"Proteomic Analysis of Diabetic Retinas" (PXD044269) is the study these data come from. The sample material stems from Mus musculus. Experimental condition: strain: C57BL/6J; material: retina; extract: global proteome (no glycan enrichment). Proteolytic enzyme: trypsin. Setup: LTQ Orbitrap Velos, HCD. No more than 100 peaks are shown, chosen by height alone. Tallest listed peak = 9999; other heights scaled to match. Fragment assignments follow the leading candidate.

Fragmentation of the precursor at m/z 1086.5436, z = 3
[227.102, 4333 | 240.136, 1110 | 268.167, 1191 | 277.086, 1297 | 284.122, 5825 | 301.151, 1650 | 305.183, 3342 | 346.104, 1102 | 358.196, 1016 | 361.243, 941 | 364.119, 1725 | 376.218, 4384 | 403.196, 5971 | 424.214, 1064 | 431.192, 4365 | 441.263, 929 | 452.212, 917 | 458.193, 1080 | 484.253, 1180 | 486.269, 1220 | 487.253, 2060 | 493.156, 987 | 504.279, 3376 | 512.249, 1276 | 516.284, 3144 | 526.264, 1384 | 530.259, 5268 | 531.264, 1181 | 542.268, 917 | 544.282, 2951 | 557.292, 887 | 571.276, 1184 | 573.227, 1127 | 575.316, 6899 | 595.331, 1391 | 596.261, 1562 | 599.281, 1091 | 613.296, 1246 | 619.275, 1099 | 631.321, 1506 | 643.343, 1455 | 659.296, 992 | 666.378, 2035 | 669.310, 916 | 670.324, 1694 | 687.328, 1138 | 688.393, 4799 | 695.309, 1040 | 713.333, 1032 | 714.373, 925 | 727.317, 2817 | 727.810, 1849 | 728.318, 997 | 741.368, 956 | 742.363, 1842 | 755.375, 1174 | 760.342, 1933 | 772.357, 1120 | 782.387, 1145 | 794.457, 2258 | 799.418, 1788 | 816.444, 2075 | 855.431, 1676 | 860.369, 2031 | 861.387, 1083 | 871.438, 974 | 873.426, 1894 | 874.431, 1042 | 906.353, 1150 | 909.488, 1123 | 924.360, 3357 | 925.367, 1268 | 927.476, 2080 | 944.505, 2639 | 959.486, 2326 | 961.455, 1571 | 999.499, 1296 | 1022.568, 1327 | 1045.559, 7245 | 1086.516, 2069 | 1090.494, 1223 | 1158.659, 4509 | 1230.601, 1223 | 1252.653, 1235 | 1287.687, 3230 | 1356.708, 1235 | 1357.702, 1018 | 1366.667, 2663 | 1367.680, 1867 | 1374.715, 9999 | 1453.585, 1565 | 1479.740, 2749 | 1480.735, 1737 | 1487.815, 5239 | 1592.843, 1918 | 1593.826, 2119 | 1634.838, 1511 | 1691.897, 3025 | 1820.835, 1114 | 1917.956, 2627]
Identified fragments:
361.243 y3 +TLK
595.331 y5 +YA
666.378 y6 +A
794.457 y7 +K
909.488 y8 +D
1022.568 y9 +L
1252.653 y11 +DD
1366.667 y12 +N
1479.740 y13 +I
1592.843 y14 +I
1691.897 y15 +V
364.119 b3 +TDM[Oxidation]
493.156 b4 +E
924.360 b8
596.261 b11^2 +PGL
1453.585 b13 +FD
727.317 b13^2
1287.687 y23-17^2
1374.715 y25-17^2
346.104 b3-18
906.353 b8-18
284.122 internal EPG
530.259 internal PGLFD
643.343 internal PGLFDL
531.264 internal PGLFD+i
925.367 b8+i
1367.680 y12+i
1480.735 y13+i
Interpretation: TDM[Oxidation]ESSKEPGLFDLVIINDDLDKAYATLK, secure, 99%
PTMs: oxidation on M3
Chemical formula: C143H229N33O51S
Matched intensity: 32%
Bonds covered: 16 of 28
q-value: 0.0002
Source protein: Guanylate kinase (Guk1, Q64520)
Position in protein: 154-182
Stretches of unproven order: T1-M3, S5-E8, P9-L11, F12-D13, Y25-A26, T27-K29